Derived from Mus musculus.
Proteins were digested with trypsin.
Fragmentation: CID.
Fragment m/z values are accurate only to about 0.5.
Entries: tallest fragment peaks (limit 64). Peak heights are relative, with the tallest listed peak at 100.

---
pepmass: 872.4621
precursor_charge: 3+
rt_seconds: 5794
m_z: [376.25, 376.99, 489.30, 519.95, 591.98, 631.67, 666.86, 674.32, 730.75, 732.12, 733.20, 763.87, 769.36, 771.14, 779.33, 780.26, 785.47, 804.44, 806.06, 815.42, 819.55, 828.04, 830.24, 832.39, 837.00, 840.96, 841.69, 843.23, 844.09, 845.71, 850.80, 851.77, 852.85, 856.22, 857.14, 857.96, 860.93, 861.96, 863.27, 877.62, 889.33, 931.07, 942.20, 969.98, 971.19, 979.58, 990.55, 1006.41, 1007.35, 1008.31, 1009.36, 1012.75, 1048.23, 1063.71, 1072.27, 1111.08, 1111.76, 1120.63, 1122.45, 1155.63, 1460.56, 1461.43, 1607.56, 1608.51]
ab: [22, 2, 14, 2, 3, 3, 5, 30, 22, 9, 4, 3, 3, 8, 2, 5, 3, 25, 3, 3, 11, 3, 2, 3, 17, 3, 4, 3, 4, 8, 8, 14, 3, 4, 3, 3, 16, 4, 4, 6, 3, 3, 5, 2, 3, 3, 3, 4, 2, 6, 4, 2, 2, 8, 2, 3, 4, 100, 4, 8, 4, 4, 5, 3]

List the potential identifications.
[+229.1629]-QQQLESEQFLFFEDQLK[+229.1629]
Est. probability: 99%
Other contenders: n/a

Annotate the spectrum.
ion	m/z
y(1)	376.25
y(2)	489.30
b(9)^2	674.32
b(10)^2	730.75
y(4)	732.12
y(4) iso1	733.20
b(11)^2	804.44
y(11)^2	837.00
y(5)-H2O	843.23
b(5)	856.22
y(6)	1008.31
y(6) iso1	1009.36
b(7)	1072.27
b(16)^2	1120.63
y(7)	1155.63
b(10)	1460.56
b(10) iso1	1461.43
b(11)	1607.56
b(11) iso1	1608.51

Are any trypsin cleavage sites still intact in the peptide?
No missed cleavages.

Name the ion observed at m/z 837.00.
Peak m/z 837.00 -> y(11)^2: the last 11 residues (EQFLFFEDQLK), charge 2+.

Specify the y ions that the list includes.
y1, y2, y4, y6, y7 and y11.